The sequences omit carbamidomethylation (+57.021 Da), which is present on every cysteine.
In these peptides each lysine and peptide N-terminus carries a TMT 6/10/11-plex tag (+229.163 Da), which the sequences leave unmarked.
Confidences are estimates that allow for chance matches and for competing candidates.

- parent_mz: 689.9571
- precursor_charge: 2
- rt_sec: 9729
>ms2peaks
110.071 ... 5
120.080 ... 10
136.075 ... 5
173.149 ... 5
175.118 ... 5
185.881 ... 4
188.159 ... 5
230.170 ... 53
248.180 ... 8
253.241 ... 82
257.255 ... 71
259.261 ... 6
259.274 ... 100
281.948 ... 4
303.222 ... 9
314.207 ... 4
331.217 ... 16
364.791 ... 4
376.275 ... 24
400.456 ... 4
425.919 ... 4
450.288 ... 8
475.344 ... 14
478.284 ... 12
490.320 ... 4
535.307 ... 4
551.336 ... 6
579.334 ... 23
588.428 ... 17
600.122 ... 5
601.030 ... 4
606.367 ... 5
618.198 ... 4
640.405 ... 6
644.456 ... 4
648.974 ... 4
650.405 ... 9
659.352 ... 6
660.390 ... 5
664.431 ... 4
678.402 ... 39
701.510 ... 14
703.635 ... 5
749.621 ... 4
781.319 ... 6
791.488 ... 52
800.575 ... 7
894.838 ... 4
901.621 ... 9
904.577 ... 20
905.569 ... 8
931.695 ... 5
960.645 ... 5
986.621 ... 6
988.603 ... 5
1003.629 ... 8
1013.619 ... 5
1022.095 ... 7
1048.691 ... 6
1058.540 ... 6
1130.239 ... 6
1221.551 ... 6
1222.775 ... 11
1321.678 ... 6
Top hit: TFTVLLVK, probability 99%
PTMs: only the fixed ones; Theoretical neutral mass: 1377.9001 Da; Precursor mass error: -0.3 ppm; Share of listed intensity explained: 44%; Cleavages seen: 7 of 7; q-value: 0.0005; Protein: Uncharacterized protein (MGAL_10B029100, A0A8B6DM52); Protein positions: 262-269; Protein's organism: Mytilus galloprovincialis; Neutral mass: 1377.900 Da; Residues whose order the peaks leave open: none
Fragment matches: cleaved tag = 230.170, b5 = 791.488, b4 = 678.402, y1 = 376.275, b3 = 579.334, b6 = 904.577, y3 = 588.428, b1 = 331.217, y2 = 475.344, y4 = 701.510, b2 = 478.284, imm(F) = 120.080, a4 = 650.405, a1 = 303.222, y6 = 901.621, b7 = 1003.629, a2 = 450.288, y5 = 800.575, a3 = 551.336, y7 = 1048.691, b4-H2O = 660.390, TVL internal = 314.207

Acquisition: Species: Mytilus galloprovincialis. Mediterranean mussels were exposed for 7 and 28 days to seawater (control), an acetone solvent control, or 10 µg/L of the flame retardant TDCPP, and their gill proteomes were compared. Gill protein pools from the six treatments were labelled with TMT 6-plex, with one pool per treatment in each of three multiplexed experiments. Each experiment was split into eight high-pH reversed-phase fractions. The sample: run type: fraction series; material: gills; mixed conditions: control, solvent control (acetone) and TDCPP 10 µg/L at 7 and 28 days; extract: high pH reversed-phase peptide fraction; fraction: fraction 8. The protease used was trypsin. Mass spectrometer used: LTQ Orbitrap Elite.